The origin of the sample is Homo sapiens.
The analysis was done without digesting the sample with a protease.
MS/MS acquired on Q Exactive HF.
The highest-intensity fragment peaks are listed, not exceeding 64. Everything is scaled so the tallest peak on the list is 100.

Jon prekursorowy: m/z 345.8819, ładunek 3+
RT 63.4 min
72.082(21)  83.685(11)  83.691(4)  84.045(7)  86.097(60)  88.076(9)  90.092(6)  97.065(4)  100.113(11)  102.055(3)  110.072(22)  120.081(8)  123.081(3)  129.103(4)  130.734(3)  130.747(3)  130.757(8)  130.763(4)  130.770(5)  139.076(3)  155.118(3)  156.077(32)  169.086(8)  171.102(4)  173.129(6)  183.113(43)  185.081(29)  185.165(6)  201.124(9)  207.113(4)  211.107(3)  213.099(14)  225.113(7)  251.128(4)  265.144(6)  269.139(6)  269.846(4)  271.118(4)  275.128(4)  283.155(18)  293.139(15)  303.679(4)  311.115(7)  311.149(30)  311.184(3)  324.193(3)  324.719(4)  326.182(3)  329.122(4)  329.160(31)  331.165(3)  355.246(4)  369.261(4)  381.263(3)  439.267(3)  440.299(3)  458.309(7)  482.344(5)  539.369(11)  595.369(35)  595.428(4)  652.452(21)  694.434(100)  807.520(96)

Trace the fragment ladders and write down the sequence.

The 3+ precursor ion, m/z 345.8819, has neutral mass 1034.624 Da.

y fragments, read from the C-terminus, starting with one water and one proton (19.018):
y1 156.077: +137.059 = H
y2 213.099: +57.022 = G
y3 326.182: +113.083 = L/I
y4 439.267: +113.085 = L/I
y5 595.369: +156.102 = R
y6 694.434: +99.065 = V
y7 807.520: +113.086 = L/I
From the last y ion up to MH+: 228.11 = tentatively D + L/I, or E + V, or M + P, order unknown

Combined: <gap 228.11>LVRLLGH. These steps give only the mass of each gap. I and L are not distinguished.

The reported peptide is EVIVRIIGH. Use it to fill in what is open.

EV weighs 228.111, for the gap of 228.11.
Calculated mass 1034.624 Da; observed 1034.624 Da.

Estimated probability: 99%
Fragment assignments: imm(V) = 72.082 | imm(E-H2O) = 84.045 | imm(L/I) = 86.097 | a1 = 102.055 | imm(H) = 110.072 | y1 = 156.077 | a2 = 201.124 | b2-H2O = 211.107 | y2 = 213.099 | y7+++ = 269.846 | b3-H2O = 324.193 | y3 = 326.182 | internal IVR = 369.261 | y4 = 439.267 | internal RIIG = 440.299 | internal IVRI = 482.344 | y5 = 595.369 | y6 = 694.434 | y7 = 807.520